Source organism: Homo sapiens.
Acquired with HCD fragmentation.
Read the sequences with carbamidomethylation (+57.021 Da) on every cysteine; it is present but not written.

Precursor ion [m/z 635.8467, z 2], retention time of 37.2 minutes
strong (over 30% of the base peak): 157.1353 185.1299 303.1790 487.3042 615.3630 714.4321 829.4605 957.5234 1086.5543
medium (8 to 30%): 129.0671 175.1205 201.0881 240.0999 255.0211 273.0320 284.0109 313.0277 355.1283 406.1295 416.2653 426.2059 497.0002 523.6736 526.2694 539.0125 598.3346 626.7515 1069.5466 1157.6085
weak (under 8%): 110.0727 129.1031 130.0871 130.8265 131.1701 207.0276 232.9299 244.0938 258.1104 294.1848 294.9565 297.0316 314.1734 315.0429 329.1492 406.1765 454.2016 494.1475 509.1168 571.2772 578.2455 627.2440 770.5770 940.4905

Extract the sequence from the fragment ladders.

The precursor sits at m/z 635.8467 with charge 2+, so the neutral mass is 1269.679 Da.

y-ion ladder, read starting at the C-terminus, from H2O plus a proton (19.018):
y1 175.1205: +156.1027 = R
y2 303.1790: +128.0585 = Q
y3 416.2653: +113.0863 = L/I
y4 487.3042: +71.0389 = A
y5 615.3630: +128.0588 = Q
y6 714.4321: +99.0691 = V
y7 829.4605: +115.0284 = D
y8 957.5234: +128.0629 = Q
y9 1086.5543: +129.0309 = E
y10 1157.6085: +71.0542 = A
How far from the last y ion to MH+? 113.08 = L/I

The b ladder begins at 1.007 (a proton) and is read from the N-terminus:
b2 185.1299: +184.1226 = a gap, perhaps A + L/I
b3 314.1734: +129.0435 = E

Matched to LAEQDVQALQR, 1269.668 Da calc. These steps cannot tell L from I.

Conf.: 0.99
Peak assignments:
175.1205	y1
303.1790	y2
416.2653	y3
487.3042	y4
615.3630	y5
714.4321	y6
829.4605	y7
957.5234	y8
1086.5543	y9
1157.6085	y10
185.1299	b2
314.1734	b3
598.3346	y5-NH3
940.4905	y8-NH3
1069.5466	y9-NH3
157.1353	a2
201.0881	internal AE
240.0999	internal EQ-H2O
244.0938	internal QD
258.1104	internal EQ
329.1492	internal AEQ